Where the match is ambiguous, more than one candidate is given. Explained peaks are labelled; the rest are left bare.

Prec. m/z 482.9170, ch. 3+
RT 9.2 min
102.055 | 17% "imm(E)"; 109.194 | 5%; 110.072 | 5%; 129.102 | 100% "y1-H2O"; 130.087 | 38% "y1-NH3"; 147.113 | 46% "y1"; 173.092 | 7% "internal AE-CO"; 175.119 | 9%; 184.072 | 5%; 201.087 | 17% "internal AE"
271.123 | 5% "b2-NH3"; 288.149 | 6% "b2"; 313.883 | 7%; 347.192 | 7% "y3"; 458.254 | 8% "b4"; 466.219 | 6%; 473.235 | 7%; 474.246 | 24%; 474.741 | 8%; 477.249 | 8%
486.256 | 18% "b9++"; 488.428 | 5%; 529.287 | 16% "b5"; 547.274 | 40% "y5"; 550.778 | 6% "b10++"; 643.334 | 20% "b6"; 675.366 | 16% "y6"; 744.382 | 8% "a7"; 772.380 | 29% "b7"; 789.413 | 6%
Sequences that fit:
1) MRVAANEKAEAEK, probability 0.99
Theoretical neutral mass: 1445.7297 Da
Mass error: -0.3 ppm
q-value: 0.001
Neutral mass: 1445.729 Da
Stretches of unproven order: M1-R2, V3-A4, A11-E12

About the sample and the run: The digest was prepared with trypsin. Spectrometer: Q Exactive HF.